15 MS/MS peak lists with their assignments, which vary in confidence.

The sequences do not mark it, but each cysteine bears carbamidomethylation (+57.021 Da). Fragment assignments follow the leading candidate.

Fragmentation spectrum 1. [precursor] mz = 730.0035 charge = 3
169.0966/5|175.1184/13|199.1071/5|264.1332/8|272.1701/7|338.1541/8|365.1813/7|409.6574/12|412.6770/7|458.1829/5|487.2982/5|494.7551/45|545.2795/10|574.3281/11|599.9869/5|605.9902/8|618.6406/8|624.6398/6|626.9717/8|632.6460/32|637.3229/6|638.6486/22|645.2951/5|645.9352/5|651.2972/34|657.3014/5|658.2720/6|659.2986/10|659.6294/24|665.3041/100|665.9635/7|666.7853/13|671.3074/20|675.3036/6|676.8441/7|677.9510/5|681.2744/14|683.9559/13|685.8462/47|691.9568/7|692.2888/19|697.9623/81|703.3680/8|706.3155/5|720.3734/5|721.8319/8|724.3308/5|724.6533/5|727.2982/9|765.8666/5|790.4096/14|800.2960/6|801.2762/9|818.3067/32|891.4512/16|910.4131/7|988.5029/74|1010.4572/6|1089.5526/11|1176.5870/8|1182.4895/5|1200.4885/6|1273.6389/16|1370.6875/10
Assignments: 175.1184: y_1 | 272.1701: y_2 | 487.2982: y_4 | 574.3281: y_5 | 703.3680: y_6 | 790.4096: y_7 | 891.4512: y_8 | 988.5029: y_9 | 494.7551: y_9++ | 1089.5526: y_10 | 545.2795: y_10++ | 1176.5870: y_11 | 1273.6389: y_12 | 637.3229: y_12++ | 1370.6875: y_13 | 685.8462: y_13++ | 765.8666: y_14++ | 1010.4572: y_19++ | 706.3155: y_20+++ | 169.0966: b_2 | 658.2720: b_7 | 818.3067: b_8 | 1200.4885: b_12 | 676.8441: y_13-H2O++ | 800.2960: b_8-H2O | 801.2762: b_8-NH3 | 1182.4895: b_12-H2O | 724.3308: prec-NH3+++ | 199.1071: int(TP) | 724.6533: prec-NH3+++ 13C
Putative peptide: APNSSSNCPPSTPTSESSKPR [firm]
Formula: C87H142N28O36S | Calculated mass: 2186.9862 Da | Error: +1.1 ppm

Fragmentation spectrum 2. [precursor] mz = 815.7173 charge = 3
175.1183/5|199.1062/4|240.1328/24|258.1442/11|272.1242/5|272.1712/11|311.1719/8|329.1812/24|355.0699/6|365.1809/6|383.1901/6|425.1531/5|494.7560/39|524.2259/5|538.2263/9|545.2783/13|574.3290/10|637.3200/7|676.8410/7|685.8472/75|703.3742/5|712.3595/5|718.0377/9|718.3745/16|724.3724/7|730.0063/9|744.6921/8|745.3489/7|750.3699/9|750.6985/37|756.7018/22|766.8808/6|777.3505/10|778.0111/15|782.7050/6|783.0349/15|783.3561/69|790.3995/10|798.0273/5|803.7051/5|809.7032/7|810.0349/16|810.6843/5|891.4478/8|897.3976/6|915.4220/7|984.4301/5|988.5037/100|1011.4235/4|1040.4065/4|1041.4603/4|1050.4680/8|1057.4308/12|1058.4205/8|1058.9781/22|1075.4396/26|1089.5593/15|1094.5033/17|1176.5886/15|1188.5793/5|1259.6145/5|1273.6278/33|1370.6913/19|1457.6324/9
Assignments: 175.1183: y_1 | 272.1712: y_2 | 574.3290: y_5 | 703.3742: y_6 | 790.3995: y_7 | 891.4478: y_8 | 988.5037: y_9 | 494.7560: y_9++ | 1089.5593: y_10 | 545.2783: y_10++ | 1176.5886: y_11 | 1273.6278: y_12 | 637.3200: y_12++ | 1370.6913: y_13 | 685.8472: y_13++ | 1058.9781: y_20++ | 1094.5033: y_21++ | 730.0063: y_21+++ | 258.1442: b_2 | 329.1812: b_3 | 915.4220: b_9 | 1075.4396: b_10 | 538.2263: b_10++ | 1457.6324: b_14 | 676.8410: y_13-H2O++ | 1050.4680: y_20-NH3++ | 240.1328: b_2-H2O | 311.1719: b_3-H2O | 783.3561: b_8-H2O | 897.3976: b_9-H2O | 1057.4308: b_10-H2O | 1058.4205: b_10-NH3 | 809.7032: prec-H2O+++ | 810.0349: prec-NH3+++ | 199.1062: int(TP) | 383.1901: int(PPST)
Putative peptide: EKAPNSSSNCPPSTPTSESSKPR [firm]
Formula: C98H161N31O40S | Calculated mass: 2444.1238 Da | Error: +2.6 ppm

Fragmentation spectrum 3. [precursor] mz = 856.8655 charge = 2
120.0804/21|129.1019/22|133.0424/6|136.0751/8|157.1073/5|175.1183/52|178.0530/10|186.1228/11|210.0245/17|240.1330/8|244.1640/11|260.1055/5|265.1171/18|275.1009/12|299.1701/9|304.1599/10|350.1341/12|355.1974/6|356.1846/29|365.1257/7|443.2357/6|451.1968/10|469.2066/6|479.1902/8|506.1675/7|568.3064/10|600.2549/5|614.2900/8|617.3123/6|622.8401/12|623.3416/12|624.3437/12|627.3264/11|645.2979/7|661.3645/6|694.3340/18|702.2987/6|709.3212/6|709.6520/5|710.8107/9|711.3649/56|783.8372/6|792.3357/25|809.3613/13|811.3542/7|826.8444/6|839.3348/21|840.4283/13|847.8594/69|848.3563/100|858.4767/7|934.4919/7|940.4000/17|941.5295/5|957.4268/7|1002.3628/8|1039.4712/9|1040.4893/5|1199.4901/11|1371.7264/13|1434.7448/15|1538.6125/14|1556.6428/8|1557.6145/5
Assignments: 175.1183: y_1 | 304.1599: y_2 | 711.3649: y_5 | 957.4268: y_7 | 710.8107: y_11++ | 792.3357: y_12++ | 350.1341: b_3 | 1002.3628: b_8 | 1538.6125: b_12 | 157.1073: y_1-H2O | 443.2357: y_3-NH3 | 694.3340: y_5-NH3 | 809.3613: y_6-NH3 | 940.4000: y_7-NH3 | 1039.4712: y_8-NH3 | 1199.4901: y_9-NH3 | 600.2549: y_9-NH3++ | 702.2987: y_11-NH3++ | 783.8372: y_12-NH3++ | 275.1009: b_2-H2O | 479.1902: b_4-H2O | 265.1171: a_2 | 847.8594: prec-H2O++ | 848.3563: prec-NH3++ | 260.1055: int(CV) | 365.1257: int(GFC) | 506.1675: int(CVMD) | 120.0804: imm. F | 133.0424: imm. C(cam) | 136.0751: imm. Y | 1040.4893: y_8-NH3 13C
Putative peptide: EYGFCVMDNHRER [firm]
Formula: C71H105N23O23S2 | Calculated mass: 1711.7195 Da | Error: -1.8 ppm

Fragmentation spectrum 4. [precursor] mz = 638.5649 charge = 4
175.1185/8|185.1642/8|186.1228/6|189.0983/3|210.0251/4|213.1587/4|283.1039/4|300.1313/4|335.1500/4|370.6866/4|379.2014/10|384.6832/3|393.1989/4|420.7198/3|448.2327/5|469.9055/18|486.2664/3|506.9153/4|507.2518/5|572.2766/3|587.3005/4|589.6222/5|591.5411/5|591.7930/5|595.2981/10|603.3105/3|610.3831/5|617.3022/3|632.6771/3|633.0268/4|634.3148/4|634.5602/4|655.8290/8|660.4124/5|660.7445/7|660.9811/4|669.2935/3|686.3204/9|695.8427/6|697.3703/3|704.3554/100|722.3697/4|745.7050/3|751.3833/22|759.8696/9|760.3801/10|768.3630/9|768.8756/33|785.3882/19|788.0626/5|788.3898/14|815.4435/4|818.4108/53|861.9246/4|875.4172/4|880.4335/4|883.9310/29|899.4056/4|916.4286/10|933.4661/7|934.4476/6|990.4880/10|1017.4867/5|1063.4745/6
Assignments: 175.1185: y_1 | 335.1500: y_2 | 448.2327: y_3 | 595.2981: y_4 | 751.3833: y_6 | 880.4335: y_7 | 1017.4867: y_8 | 587.3005: y_9++ | 655.8290: y_10++ | 704.3554: y_11++ | 469.9055: y_11+++ | 768.8756: y_12++ | 818.4108: y_13++ | 883.9310: y_14++ | 589.6222: y_14+++ | 933.4661: y_15++ | 990.4880: y_16++ | 722.3697: y_18+++ | 300.1313: b_3 | 572.2766: b_6 | 686.3204: b_7 | 785.3882: b_8 | 393.1989: b_8++ | 916.4286: b_9 | 695.8427: y_11-NH3++ | 759.8696: y_12-H2O++ | 875.4172: y_14-NH3++ | 283.1039: b_3-NH3 | 669.2935: b_7-NH3 | 768.3630: b_8-NH3 | 384.6832: b_8-NH3++ | 899.4056: b_9-NH3 | 186.1228: int(GK) | 760.3801: y_12-H2O++ 13C
Putative peptide: GNQSGKNVMVEPHRHEGVFICR [firm]
Formula: C107H171N37O32S2 | Calculated mass: 2550.2332 Da | Error: -1.1 ppm

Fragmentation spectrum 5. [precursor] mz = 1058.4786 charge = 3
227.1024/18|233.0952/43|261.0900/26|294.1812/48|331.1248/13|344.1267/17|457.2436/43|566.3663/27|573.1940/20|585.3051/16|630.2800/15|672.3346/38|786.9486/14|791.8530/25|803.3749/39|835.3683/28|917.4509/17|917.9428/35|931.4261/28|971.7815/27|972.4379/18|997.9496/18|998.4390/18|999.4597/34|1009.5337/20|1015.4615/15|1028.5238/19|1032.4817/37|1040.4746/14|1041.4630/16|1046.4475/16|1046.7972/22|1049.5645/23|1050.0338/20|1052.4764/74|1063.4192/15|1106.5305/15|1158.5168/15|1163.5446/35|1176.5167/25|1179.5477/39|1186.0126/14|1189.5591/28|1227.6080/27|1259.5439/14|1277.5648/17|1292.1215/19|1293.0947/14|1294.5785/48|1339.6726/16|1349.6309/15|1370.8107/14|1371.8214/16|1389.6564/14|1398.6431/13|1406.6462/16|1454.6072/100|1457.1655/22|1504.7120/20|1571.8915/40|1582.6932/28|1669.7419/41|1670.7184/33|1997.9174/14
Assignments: 294.1812: y_2 | 457.2436: y_3 | 585.3051: y_4 | 672.3346: y_5 | 803.3749: y_6 | 931.4261: y_7 | 1032.4817: y_8 | 1179.5477: y_9 | 1294.5785: y_10 | 1454.6072: y_11 | 1582.6932: y_12 | 791.8530: y_12++ | 1669.7419: y_13 | 835.3683: y_13++ | 1997.9174: y_16 | 999.4597: y_16++ | 1106.5305: y_18++ | 1163.5446: y_19++ | 1227.6080: y_20++ | 1292.1215: y_21++ | 1349.6309: y_22++ | 1406.6462: y_23++ | 1457.1655: y_24++ | 971.7815: y_24+++ | 261.0900: b_2 | 1063.4192: b_9 | 1176.5167: b_10 | 1277.5648: b_11 | 1504.7120: b_13 | 997.9496: b_17++ | 1186.0126: b_20++ | 1015.4615: y_8-NH3 | 344.1267: b_3-H2O | 573.1940: b_5-H2O | 1158.5168: b_10-H2O | 1259.5439: b_11-H2O | 630.2800: b_11-H2O++ | 233.0952: a_2 | 1052.4764: prec-H2O+++ | 331.1248: int(TND) | 998.4390: b_17++ 13C | 1670.7184: y_13 13C
Putative peptide: EMTNDEKNTITNLSKCDFTQMSQYFK [firm]
Formula: C134H209N35O48S3 | Calculated mass: 3172.4151 Da | Error: -0.4 ppm

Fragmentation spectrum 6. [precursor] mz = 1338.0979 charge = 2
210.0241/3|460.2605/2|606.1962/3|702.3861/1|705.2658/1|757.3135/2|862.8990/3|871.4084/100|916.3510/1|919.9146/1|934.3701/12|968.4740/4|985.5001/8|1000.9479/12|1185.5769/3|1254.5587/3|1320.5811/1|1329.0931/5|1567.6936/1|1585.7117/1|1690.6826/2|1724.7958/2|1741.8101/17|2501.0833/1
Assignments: no assignments
Putative peptide: unassigned

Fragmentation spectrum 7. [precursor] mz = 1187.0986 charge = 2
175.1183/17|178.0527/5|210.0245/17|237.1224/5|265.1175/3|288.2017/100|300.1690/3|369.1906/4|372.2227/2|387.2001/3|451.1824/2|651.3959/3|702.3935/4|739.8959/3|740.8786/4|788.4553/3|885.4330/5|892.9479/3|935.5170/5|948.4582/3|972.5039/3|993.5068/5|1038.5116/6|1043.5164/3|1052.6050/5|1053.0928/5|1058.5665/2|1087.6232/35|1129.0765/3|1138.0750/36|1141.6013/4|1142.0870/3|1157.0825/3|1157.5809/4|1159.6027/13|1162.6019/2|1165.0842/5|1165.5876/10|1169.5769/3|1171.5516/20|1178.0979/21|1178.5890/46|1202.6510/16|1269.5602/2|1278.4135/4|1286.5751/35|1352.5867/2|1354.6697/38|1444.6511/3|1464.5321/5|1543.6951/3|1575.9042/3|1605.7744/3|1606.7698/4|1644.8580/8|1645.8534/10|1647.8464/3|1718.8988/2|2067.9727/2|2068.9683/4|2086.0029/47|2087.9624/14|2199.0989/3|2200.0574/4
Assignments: no assignments
Putative peptide: unidentified

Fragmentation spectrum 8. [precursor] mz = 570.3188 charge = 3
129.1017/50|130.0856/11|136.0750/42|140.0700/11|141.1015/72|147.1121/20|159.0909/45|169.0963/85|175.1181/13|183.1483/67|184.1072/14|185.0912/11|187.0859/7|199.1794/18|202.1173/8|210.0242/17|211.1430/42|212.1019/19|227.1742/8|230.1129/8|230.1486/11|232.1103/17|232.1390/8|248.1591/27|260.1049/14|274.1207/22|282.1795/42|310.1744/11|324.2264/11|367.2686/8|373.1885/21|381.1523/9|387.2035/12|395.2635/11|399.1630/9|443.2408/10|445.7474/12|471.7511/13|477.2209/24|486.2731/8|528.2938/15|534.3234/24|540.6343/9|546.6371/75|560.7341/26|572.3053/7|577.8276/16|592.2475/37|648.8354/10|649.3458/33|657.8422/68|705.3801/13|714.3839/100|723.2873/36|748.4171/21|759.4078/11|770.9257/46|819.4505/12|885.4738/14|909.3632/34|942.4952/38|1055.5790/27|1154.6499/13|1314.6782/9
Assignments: 147.1121: y_1 | 248.1591: y_2 | 534.3234: y_5 | 649.3458: y_6 | 748.4171: y_7 | 885.4738: y_8 | 443.2408: y_8++ | 942.4952: y_9 | 471.7511: y_9++ | 1055.5790: y_10 | 528.2938: y_10++ | 1154.6499: y_11 | 577.8276: y_11++ | 1314.6782: y_12 | 657.8422: y_12++ | 714.3839: y_13++ | 770.9257: y_14++ | 819.4505: y_15++ | 546.6371: y_15+++ | 169.0963: b_2 | 282.1795: b_3 | 395.2635: b_4 | 129.1017: y_1-H2O | 130.0856: y_1-NH3 | 230.1486: y_2-H2O | 648.8354: y_12-H2O++ | 705.3801: y_13-H2O++ | 141.1015: a_2 | 367.2686: a_4 | 183.1483: int(PI-CO) | 199.1794: int(II-CO) | 211.1430: int(PI) | 227.1742: int(II) | 232.1103: int(CV-CO) | 260.1049: int(CV) | 274.1207: int(IC) | 324.2264: int(PII) | 373.1885: int(ICV) | 387.2035: int(IIC) | 486.2731: int(IICV)
Putative peptide: APIICVLGHVDTGKTK [firm]
Formula: C75H129N21O22S | Calculated mass: 1707.9342 Da | Error: +0.2 ppm

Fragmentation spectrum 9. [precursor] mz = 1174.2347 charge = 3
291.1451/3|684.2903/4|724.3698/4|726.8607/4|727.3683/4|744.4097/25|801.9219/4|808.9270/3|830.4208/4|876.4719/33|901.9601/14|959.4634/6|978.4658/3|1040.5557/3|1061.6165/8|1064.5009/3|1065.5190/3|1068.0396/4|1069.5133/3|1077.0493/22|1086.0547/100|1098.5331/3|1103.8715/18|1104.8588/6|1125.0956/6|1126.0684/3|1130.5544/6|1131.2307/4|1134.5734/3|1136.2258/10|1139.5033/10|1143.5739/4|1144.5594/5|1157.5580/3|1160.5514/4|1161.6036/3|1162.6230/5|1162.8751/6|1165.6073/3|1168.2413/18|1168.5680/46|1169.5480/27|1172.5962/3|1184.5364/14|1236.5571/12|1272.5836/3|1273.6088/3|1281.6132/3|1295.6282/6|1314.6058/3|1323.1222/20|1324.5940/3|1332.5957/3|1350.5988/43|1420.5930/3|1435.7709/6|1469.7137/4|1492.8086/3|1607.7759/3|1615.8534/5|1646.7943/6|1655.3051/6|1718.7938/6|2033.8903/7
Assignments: no assignments
Putative peptide: no reliable match

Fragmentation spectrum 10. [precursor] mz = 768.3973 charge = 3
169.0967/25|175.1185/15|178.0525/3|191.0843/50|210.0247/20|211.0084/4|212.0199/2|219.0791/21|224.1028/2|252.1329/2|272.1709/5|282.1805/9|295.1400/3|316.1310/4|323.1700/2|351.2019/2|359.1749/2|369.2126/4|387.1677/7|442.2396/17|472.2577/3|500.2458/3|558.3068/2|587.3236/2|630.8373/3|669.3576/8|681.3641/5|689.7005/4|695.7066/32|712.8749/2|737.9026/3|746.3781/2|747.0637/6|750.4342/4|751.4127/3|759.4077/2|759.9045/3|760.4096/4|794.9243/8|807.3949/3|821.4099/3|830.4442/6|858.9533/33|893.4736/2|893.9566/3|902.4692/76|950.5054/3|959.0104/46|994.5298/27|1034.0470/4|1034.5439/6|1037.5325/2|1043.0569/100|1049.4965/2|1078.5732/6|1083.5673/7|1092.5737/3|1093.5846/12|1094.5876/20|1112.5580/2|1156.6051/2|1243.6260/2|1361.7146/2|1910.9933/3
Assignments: 175.1185: y_1 | 821.4099: y_7 | 587.3236: y_10++ | 630.8373: y_11++ | 1361.7146: y_12 | 681.3641: y_12++ | 737.9026: y_13++ | 794.9243: y_14++ | 830.4442: y_15++ | 858.9533: y_16++ | 902.4692: y_17++ | 959.0104: y_18++ | 994.5298: y_19++ | 1043.0569: y_20++ | 695.7066: y_20+++ | 1078.5732: y_21++ | 219.0791: b_2 | 316.1310: b_3 | 387.1677: b_4 | 1156.6051: y_10-NH3 | 893.9566: y_17-NH3++ | 950.5054: y_18-NH3++ | 1034.0470: y_20-H2O++ | 1034.5439: y_20-NH3++ | 252.1329: b_3-CH4SO | 323.1700: b_4-CH4SO | 191.0843: a_2 | 359.1749: a_4 | 747.0637: prec-CH4SO+++ | 169.0967: int(AP) | 282.1805: int(PAL) | 369.2126: int(PALS) | 442.2396: int(TSPR)
Putative peptide: M[Oxidation]APALSGANLTSPRVPLSAYDR [firm]
Formula: C99H163N29O32S | Calculated mass: 2302.1740 Da | Error: -1.7 ppm

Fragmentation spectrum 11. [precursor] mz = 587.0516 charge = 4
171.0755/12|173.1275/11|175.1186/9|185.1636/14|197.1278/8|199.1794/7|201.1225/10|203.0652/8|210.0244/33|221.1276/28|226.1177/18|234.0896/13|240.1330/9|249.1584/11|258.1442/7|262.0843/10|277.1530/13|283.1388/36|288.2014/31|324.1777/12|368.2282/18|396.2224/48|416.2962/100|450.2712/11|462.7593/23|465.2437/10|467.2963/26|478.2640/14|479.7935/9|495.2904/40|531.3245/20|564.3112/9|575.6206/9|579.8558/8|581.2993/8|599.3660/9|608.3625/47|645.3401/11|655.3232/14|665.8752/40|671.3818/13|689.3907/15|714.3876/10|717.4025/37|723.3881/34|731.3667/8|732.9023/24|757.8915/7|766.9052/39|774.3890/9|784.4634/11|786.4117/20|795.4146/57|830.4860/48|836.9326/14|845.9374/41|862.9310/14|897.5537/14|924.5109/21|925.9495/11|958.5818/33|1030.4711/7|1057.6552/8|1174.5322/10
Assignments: 416.2962: y_3 | 531.3245: y_4 | 717.4025: y_5 | 830.4860: y_6 | 958.5818: y_7 | 479.7935: y_7++ | 1057.6552: y_8 | 579.8558: y_9++ | 608.3625: y_10++ | 665.8752: y_11++ | 723.3881: y_12++ | 766.9052: y_13++ | 795.4146: y_14++ | 845.9374: y_15++ | 925.9495: y_16++ | 283.1388: b_3 | 396.2224: b_4 | 495.2904: b_5 | 655.3232: b_6 | 714.3876: y_12-H2O++ | 786.4117: y_14-H2O++ | 836.9326: y_15-H2O++ | 478.2640: b_5-NH3 | 368.2282: a_4 | 467.2963: a_5 | 173.1275: int(TV-CO) | 201.1225: int(TV) | 203.0652: int(SD) | 226.1177: int(PQ) | 234.0896: int(CT-CO) | 240.1330: int(GTV-H2O) | 258.1442: int(GTV) | 262.0843: int(CT)
Putative peptide: GPQLVCTGSDDGTVKLWDIRK [firm]
Formula: C101H165N29O33S | Calculated mass: 2344.1845 Da | Error: -3.1 ppm

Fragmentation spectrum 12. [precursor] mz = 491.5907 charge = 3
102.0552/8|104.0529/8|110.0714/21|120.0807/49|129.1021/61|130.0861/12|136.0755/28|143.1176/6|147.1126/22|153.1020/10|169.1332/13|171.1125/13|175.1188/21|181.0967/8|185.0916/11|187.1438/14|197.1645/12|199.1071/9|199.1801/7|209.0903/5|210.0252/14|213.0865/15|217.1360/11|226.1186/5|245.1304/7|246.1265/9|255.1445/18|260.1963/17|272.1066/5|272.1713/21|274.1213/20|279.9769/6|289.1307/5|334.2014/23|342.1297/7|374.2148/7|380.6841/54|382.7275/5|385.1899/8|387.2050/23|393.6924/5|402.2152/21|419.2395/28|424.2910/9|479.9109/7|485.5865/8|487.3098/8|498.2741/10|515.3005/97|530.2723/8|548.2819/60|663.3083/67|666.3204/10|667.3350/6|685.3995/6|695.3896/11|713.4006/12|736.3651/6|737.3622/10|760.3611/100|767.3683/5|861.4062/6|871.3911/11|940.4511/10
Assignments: 175.1188: y_1 | 272.1713: y_2 | 419.2395: y_3 | 548.2819: y_4 | 663.3083: y_5 | 760.3611: y_6 | 380.6841: y_6++ | 861.4062: y_7 | 289.1307: b_2 | 402.2152: b_3 | 515.3005: b_4 | 713.4006: b_6 | 255.1445: y_2-NH3 | 530.2723: y_4-H2O | 940.4511: y_8-H2O | 272.1066: b_2-NH3 | 385.1899: b_3-NH3 | 498.2741: b_4-NH3 | 695.3896: b_6-H2O | 487.3098: a_4 | 685.3995: a_6 | 485.5865: prec-H2O+++ | 171.1125: int(PT-CO) | 181.0967: int(PT-H2O) | 185.0916: int(PD-CO) | 199.1071: int(PT) | 213.0865: int(PD) | 217.1360: int(FP-CO) | 245.1304: int(FP) | 246.1265: int(CL-CO) | 274.1213: int(CL) | 342.1297: int(PDE) | 387.2050: int(CLL) | 102.0552: imm. E | 120.0807: imm. F
Putative peptide: KCLLPTPDEFPR [firm]
Formula: C66H105N17O19S | Calculated mass: 1471.7493 Da | Error: +0.6 ppm

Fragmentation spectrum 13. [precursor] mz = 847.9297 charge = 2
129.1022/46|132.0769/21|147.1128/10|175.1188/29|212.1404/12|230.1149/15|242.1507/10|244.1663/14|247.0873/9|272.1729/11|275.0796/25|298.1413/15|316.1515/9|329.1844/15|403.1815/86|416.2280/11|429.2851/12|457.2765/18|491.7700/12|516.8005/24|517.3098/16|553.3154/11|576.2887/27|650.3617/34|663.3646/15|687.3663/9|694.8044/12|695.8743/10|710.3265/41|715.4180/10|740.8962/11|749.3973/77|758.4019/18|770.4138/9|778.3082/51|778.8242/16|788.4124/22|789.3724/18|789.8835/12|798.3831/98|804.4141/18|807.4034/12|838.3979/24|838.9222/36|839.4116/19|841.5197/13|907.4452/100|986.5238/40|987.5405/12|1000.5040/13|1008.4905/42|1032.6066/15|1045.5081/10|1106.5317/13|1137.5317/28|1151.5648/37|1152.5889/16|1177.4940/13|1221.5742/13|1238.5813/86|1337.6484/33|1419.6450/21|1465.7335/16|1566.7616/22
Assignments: 175.1188: y_1 | 272.1729: y_2 | 553.3154: y_5 | 650.3617: y_6 | 907.4452: y_8 | 1008.4905: y_9 | 1137.5317: y_10 | 1238.5813: y_11 | 1337.6484: y_12 | 1566.7616: y_14 | 457.2765: b_4 | 687.3663: b_6 | 788.4124: b_7 | 1045.5081: b_9 | 212.1404: b_2-H2O | 429.2851: a_4 | 838.9222: prec-H2O++ | 839.4116: prec-NH3++ | 329.1844: int(TQV)
Putative peptide: KTQVTETPCPPPSPR [firm]
Formula: C72H119N21O24S | Calculated mass: 1693.8458 Da | Error: -0.5 ppm

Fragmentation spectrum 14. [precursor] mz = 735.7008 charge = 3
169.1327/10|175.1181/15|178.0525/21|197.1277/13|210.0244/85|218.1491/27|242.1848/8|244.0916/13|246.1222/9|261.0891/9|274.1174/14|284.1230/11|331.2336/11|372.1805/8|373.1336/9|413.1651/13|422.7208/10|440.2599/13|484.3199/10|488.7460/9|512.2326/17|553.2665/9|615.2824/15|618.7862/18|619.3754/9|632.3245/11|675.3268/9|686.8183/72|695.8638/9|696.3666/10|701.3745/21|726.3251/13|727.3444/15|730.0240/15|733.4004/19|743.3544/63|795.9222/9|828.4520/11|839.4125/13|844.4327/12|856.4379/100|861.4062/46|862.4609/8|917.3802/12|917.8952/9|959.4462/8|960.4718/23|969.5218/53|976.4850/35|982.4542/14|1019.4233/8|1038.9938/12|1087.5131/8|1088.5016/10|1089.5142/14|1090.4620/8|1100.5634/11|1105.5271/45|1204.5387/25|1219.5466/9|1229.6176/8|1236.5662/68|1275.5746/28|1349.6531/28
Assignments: 218.1491: y_2 | 331.2336: y_3 | 733.4004: y_6 | 976.4850: y_8 | 488.7460: y_8++ | 1105.5271: y_9 | 553.2665: y_9++ | 1236.5662: y_10 | 618.7862: y_10++ | 1349.6531: y_11 | 675.3268: y_11++ | 982.4542: y_16++ | 1038.9938: y_17++ | 242.1848: b_2 | 743.3544: b_6 | 372.1805: b_6++ | 856.4379: b_7 | 969.5218: b_8 | 1100.5634: b_9 | 844.4327: y_7-NH3 | 422.7208: y_7-NH3++ | 1087.5131: y_9-H2O | 1088.5016: y_9-NH3 | 1219.5466: y_10-NH3 | 726.3251: b_6-NH3 | 839.4125: b_7-NH3 | 828.4520: a_7 | 730.0240: prec-NH3+++ | 244.0916: int(DQ) | 261.0891: int(ME) | 373.1336: int(EDQ)
Putative peptide: KLEEDQIIMEDQNCKLAK [firm]
Formula: C92H157N25O33S2 | Calculated mass: 2204.0817 Da | Error: -0.5 ppm

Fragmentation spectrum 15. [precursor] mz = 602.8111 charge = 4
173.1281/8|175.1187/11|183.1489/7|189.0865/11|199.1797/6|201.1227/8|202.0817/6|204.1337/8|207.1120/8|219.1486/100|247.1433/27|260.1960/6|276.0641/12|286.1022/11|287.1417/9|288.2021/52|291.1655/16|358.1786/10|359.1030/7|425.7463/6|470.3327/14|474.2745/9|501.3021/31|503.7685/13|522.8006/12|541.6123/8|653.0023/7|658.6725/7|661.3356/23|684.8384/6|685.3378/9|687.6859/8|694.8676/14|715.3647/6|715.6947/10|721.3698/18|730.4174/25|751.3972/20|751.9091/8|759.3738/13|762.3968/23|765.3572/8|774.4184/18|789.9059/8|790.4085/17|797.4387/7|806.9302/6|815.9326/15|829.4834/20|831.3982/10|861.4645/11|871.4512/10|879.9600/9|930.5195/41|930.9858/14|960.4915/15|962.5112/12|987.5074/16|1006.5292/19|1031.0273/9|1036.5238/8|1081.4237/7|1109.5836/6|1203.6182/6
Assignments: 204.1337: y_2 | 291.1655: y_3 | 501.3021: y_5 | 661.3356: y_6 | 774.4184: y_7 | 960.4915: y_8 | 1203.6182: y_10 | 694.8676: y_12++ | 815.9326: y_14++ | 879.9600: y_15++ | 987.5074: y_17++ | 658.6725: y_17+++ | 1031.0273: y_18++ | 687.6859: y_18+++ | 721.3698: y_19+++ | 247.1433: b_2 | 806.9302: y_14-H2O++ | 871.4512: y_15-NH3++ | 219.1486: a_2 | 173.1281: int(VT-CO) | 189.0865: int(TS) | 201.1227: int(VT) | 202.0817: int(SN)
Putative peptide: FVTSNTQELGKDKWLCPLSGK [firm]
Formula: C107H170N28O33S | Calculated mass: 2407.2206 Da | Error: -2.2 ppm

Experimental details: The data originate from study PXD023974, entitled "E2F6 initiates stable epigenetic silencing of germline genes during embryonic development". The biological source of the sample is Mus musculus. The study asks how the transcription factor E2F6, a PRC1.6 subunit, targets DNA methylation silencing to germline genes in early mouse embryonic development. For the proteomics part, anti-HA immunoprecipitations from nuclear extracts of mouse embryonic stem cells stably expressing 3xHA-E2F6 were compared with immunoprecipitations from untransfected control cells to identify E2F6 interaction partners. Recorded on Q Exactive Plus.